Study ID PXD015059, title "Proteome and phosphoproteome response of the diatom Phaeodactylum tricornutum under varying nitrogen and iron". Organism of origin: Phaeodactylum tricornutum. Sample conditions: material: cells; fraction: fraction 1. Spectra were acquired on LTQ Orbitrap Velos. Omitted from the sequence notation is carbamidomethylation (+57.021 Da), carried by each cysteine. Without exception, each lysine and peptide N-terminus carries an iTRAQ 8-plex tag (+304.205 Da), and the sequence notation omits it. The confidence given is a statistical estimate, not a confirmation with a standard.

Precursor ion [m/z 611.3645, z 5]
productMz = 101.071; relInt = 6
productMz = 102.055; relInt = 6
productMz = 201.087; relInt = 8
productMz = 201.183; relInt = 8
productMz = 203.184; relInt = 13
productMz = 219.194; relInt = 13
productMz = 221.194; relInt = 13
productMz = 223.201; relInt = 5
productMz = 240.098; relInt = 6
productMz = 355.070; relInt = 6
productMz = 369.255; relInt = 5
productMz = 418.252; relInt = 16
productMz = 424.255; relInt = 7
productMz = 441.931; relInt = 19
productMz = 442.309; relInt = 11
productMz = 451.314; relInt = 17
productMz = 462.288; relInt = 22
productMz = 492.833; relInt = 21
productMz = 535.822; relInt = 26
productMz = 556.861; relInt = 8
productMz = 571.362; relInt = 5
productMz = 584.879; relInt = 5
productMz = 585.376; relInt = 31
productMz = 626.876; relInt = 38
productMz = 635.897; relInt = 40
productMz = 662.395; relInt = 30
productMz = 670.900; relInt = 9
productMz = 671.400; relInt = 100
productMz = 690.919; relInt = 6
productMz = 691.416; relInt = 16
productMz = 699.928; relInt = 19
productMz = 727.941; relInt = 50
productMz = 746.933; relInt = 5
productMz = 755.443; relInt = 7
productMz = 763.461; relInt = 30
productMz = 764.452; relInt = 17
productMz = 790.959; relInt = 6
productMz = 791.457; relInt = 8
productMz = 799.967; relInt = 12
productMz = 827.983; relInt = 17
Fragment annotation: 451.314 [y(1)], 442.309 [y(2)++], 492.833 [y(3)++], 556.861 [y(4)++], 699.928 [y(7)++], 764.452 [y(8)++], 799.967 [y(9)++], 369.255 [b(1)++], 462.288 [b(3)++], 535.822 [b(4)++], 635.897 [b(6)++], 671.400 [b(7)++], 727.941 [b(8)++], 763.461 [b(9)++], 827.983 [b(10)++], 690.919 [y(7)-H2O++], 691.416 [y(7)-NH3++], 755.443 [y(8)-H2O++], 790.959 [y(9)-H2O++], 791.457 [y(9)-NH3++], 626.876 [b(6)-H2O++], 662.395 [b(7)-H2O++], 201.087 [internal AE], 101.071 [Q immonium], 102.055 [E immonium]
Best match: KADFVTALAEQTGQTKK (almost certain)
Calculated monoisotopic mass: 3051.8003 Da
Mass error: -4.6 ppm
Bonds covered: 12 of 16
Precursor neutral mass: 3051.786 Da